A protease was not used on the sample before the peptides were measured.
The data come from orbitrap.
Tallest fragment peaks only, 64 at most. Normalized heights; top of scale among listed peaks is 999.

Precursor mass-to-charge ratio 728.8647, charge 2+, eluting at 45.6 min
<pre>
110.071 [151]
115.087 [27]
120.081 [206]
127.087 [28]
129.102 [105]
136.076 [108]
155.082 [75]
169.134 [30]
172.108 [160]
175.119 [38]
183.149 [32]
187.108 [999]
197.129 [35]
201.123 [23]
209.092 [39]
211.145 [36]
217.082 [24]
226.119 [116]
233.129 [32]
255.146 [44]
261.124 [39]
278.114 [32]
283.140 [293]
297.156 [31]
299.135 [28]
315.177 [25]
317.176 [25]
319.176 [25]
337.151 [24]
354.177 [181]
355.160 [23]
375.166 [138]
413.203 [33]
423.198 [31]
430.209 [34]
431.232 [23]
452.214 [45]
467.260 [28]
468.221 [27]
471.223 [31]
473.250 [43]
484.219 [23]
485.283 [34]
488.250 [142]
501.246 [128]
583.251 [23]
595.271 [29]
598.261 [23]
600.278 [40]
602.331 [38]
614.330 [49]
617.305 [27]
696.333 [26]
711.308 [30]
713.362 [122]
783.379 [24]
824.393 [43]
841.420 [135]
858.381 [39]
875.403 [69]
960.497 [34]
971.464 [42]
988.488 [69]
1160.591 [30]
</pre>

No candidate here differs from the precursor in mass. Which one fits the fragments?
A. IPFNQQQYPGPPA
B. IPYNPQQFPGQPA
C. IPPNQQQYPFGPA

IPYNPQQFPGQPA, labeled B.

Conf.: 0.99
Assignments: {"120.081": "immonium F", "127.087": "internal PG-CO", "136.076": "immonium Y", "155.082": "internal PG", "183.149": "a2", "187.108": "y2", "211.145": "b2", "226.119": "internal PQ", "233.129": "internal PY-CO", "261.124": "internal PY", "278.114": "internal YN", "283.140": "internal PGQ", "297.156": "y3-H2O", "354.177": "y4-H2O", "355.160": "y4-NH3", "375.166": "internal PYN", "430.209": "internal QFPG", "452.214": "y5-NH3", "468.221": "internal NPQQ", "471.223": "b4-NH3", "488.250": "b4", "501.246": "internal PQQF", "600.278": "internal PYNPQ", "696.333": "b6-NH3", "713.362": "b6", "824.393": "b7-NH3", "841.420": "b7", "960.497": "a8", "971.464": "b8-NH3", "988.488": "b8"}